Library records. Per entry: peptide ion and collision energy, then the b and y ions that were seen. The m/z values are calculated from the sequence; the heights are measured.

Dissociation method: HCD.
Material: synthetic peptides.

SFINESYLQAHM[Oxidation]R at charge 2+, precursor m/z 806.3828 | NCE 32
175.119 15 y1
235.108 100 b2
322.154 25 y2
348.192 17 b3
459.213 24 y3
462.235 4 b4
511.248 14 y8++
530.250 31 y4
591.277 13 b5
632.791 16 y10++
658.309 38 y5
689.333 17 y11++
771.393 39 y6
841.373 3 b7
934.456 30 y7
1021.488 55 y8
1150.531 31 y9
1264.574 48 y10
1377.658 6 y11

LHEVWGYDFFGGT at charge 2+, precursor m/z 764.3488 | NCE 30
120.066 43 y1
177.087 32 y2
251.150 74 b2
361.685 1 b6++
380.193 100 b3
381.177 33 y4
443.216 4 b7++
479.261 75 b4
500.730 12 b8++
528.245 5 y5
574.264 3 b9++
643.272 1 y6
665.341 40 b5
676.309 2 b11++
722.362 34 b6
863.357 2 y8
885.425 26 b7
1000.452 73 b8
1049.436 5 y9
1147.521 55 b9
1148.505 44 y10
1294.589 15 b10
1351.611 6 b11
1408.632 2 b12

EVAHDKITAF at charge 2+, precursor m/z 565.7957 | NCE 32
166.086 100 y1
229.118 32 b2
237.123 58 y2
300.155 2 b3
338.171 9 y3
416.222 55 y7++
437.214 14 b4
447.738 6 b8++
451.255 14 y4
451.740 64 y8++
483.256 20 b9++
501.274 11 y9++
552.241 21 b5
579.350 11 y5
680.336 27 b6
694.377 29 y6
793.420 29 b7
831.436 28 y7
894.468 20 b8
902.473 28 y8
965.505 10 b9

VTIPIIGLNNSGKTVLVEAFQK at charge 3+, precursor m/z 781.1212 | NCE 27
147.113 3 y1
201.123 14 b2
275.171 2 y2
314.207 2 b3
422.240 2 y3
493.277 3 y4
622.320 2 y5
721.388 4 y6
767.915 3 y14++
824.457 3 y15++
834.472 6 y7
852.968 18 y16++
909.510 26 y17++
966.052 7 y18++
1014.578 100 y19++
1071.120 6 y20++
1121.644 2 y21++
1307.768 2 b13

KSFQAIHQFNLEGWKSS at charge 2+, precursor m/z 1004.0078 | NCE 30
216.134 10 b2
321.177 100 y3
470.754 6 b8++
491.261 7 b4
507.256 12 y4
544.288 9 b9++
562.298 21 b5
564.278 52 y5
601.309 29 b10++
657.851 15 b11++
675.382 52 b6
693.320 25 y6
722.373 23 b12++
750.883 67 b13++
806.404 13 y7
812.441 75 b7
822.910 9 y14++
843.923 58 b14++
896.444 19 y15++
907.970 55 b15++
920.447 15 y8
939.960 22 y16++
940.500 49 b8
951.487 55 b16++
1067.516 27 y9
1087.568 23 b9
1195.574 20 y10
1201.611 15 b10
1314.695 24 b11
1332.633 43 y11
1443.738 25 b12
1445.717 9 y12

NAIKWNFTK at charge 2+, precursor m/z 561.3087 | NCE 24
147.113 28 y1
186.087 64 b2
248.160 24 y2
299.171 69 b3
395.229 8 y3
412.227 9 y6++
427.266 2 b4
437.732 4 b7++
468.769 56 y7++
488.256 6 b8++
504.287 38 y8++
509.272 35 y4
613.346 8 b5
695.351 80 y5
727.389 9 b6
823.446 100 y6
874.457 14 b7
936.530 47 y7
975.505 14 b8
1007.567 3 y8